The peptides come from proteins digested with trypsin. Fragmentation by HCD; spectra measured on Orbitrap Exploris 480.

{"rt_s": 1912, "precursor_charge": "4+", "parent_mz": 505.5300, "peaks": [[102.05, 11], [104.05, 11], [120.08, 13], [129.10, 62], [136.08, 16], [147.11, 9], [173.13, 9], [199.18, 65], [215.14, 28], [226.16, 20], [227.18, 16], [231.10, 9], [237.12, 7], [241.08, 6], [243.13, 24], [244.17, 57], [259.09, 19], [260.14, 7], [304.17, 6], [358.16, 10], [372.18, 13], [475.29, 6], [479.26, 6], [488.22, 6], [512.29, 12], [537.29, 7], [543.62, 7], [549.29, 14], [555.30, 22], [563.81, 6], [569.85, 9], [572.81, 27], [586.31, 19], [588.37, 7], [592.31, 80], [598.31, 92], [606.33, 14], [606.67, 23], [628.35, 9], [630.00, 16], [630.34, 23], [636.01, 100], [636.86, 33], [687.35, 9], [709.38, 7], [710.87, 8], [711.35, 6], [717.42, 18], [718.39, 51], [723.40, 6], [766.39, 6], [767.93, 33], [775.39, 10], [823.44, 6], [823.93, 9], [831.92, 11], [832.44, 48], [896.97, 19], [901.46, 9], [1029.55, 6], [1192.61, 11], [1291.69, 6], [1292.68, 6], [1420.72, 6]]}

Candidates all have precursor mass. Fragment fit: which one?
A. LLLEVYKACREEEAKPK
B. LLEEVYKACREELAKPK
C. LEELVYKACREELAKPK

Answer: B
Match counts for b and y ions: 6 for A, 15 for B and 12 for C.

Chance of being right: 0.99
Interpreted peaks:
- E immonium, 102.05
- y1-H2O, 129.10
- Y immonium, 136.08
- y1, 147.11
- a2, 199.18
- internal LE-CO, 215.14
- y2-H2O, 226.16
- b2, 227.18
- internal EE-CO, 231.10
- internal EE-H2O, 241.08
- internal LE, 243.13
- y2, 244.17
- internal EE, 259.09
- internal EEV, 358.16
- internal LEE, 372.18
- y12+++, 479.26
- y13+++, 512.29
- y9++, 537.29
- y14+++, 555.30
- y10-H2O++, 563.81
- y10++, 572.81
- y15+++, 598.31
- y11-NH3++, 628.35
- y16+++, 636.01
- y11++, 636.86
- y12-H2O++, 709.38
- y12++, 718.39
- y13++, 767.93
- y14-H2O++, 823.44
- y14-NH3++, 823.93
- y14++, 832.44
- y15++, 896.97